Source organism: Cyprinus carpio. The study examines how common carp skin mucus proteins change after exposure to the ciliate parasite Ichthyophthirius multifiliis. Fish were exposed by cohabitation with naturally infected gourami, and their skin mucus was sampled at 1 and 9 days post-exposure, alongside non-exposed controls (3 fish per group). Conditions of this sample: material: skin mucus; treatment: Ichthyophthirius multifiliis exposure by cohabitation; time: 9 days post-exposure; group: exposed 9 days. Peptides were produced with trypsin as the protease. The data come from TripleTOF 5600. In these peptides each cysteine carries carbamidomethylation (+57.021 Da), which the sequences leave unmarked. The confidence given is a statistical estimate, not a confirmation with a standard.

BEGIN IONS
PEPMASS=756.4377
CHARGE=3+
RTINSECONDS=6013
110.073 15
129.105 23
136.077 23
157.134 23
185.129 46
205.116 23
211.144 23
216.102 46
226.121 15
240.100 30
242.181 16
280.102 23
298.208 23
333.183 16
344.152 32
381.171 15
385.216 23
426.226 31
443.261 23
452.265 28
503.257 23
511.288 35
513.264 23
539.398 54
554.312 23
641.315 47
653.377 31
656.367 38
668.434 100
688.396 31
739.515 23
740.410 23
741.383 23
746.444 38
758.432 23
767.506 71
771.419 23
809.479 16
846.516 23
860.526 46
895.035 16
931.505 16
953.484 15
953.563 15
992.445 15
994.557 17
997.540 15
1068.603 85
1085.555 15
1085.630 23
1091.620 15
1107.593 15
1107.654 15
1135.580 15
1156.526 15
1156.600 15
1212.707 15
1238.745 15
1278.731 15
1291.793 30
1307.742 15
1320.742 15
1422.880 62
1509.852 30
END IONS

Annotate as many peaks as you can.
205.116 is y2 +VS, 333.183 is y3 +Q, 185.129 is b2 +AI, 298.208 is b3 +I, 539.398 is b5 +KL, 668.434 is b6 +E, 767.506 is b7 +V, 953.563 is b8 +W, 1068.603 is b9 +D, 1422.880 is b12 +KLL, 860.526 is b15++ +SPL, 741.383 is y7-NH3, 1291.793 is b11-H2O, 746.444 is b13-H2O++, 895.035 is b16-H2O++, 157.134 is a2, 739.515 is a7

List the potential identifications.
AIIKLEVWDKLLSPLSQQVS
P(correct): 99%
Close rivals: none in contention

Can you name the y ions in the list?
y2 and y3.

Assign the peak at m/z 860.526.
m/z 860.526 is b15++: the first 15 residues (AIIKLEVWDKLLSPL), charge 2+.